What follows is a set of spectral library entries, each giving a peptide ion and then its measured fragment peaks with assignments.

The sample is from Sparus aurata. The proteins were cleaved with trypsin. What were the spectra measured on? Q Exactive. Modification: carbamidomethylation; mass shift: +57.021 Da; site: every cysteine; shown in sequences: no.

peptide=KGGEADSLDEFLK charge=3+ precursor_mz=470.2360
101.071 8
102.055 16 immonium E
104.053 9
110.071 30
115.086 6
120.080 100 immonium F
127.086 4
129.102 46 y1-H2O
130.086 19 y1-NH3
136.075 20
141.065 5
143.117 9
147.112 34 y1
155.117 7
157.132 4
159.075 5
159.090 5
171.112 4
173.127 11
175.118 24
177.101 16
183.112 4
185.164 11
187.070 6
187.143 8
199.179 6
201.122 11
205.096 4
207.112 5
215.138 6
219.115 5
219.147 4
225.643 5
233.163 8
235.106 9
244.164 4
245.075 11
249.121 4
252.108 5
254.148 5
260.195 13 y2
262.137 5
272.170 4
313.646 5
372.186 5 b4
392.142 9 int. DEF
407.263 7 y3
434.211 7
442.274 10
443.221 7 b5
450.280 10
460.247 5
524.288 5
536.306 6 y4
548.278 4
558.247 10 b6
579.321 11
627.268 7 b7-H2O
645.278 15 b7
650.357 23
651.324 20 y5
668.440 11
733.411 7
763.442 7
Match confidence: near certain, 99%